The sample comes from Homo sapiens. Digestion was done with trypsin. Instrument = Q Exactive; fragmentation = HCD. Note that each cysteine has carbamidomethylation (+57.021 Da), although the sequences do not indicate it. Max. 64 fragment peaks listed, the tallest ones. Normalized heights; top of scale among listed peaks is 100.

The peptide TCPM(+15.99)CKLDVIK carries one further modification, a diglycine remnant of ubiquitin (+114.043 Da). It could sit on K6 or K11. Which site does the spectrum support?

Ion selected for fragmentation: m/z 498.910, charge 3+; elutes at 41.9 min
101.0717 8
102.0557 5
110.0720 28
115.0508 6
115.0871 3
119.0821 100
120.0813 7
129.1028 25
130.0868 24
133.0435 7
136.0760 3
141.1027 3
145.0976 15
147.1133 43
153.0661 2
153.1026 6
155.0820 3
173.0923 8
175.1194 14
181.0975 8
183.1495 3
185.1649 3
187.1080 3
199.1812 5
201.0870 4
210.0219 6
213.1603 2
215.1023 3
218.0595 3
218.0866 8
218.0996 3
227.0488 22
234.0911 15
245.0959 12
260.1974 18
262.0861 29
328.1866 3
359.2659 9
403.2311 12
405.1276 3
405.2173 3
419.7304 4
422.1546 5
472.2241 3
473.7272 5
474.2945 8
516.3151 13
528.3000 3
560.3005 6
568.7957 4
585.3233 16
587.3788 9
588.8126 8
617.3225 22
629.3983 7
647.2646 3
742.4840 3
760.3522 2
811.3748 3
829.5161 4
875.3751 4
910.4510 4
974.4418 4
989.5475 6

K6 is the modified position, so the peptide reads TCPM(+15.99)CK(+114.04)LDVIK. The assignment to K6 agrees with y1 at 147.1133, y2 at 260.1974 and y5 at 587.3788, while the assignment to K11 does not.

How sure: high, 99%
Peak identities: 147.11 [y1 +K] | 260.20 [y2 +I] | 359.27 [y3 +V] | 474.29 [y4 +D] | 587.38 [y5 +L] | 829.52 [y6 +K(+114.04)] | 989.55 [y7 +C] | 568.80 [y8++ +M(+15.99)] | 617.32 [y9++ +P] | 262.09 [b2 +TC] | 129.10 [y1-H2O] | 130.09 [y1-NH3] | 585.32 [y9-CH4SO++] | 234.09 [a2] | 328.19 [int. LDV] | 405.13 [int. CPM(+15.99)] | 647.26 [int. PM(+15.99)CK(+114.04)] | 760.35 [int. PM(+15.99)CK(+114.04)L] | 875.38 [int. PM(+15.99)CK(+114.04)LD] | 133.04 [imm. C(cam)]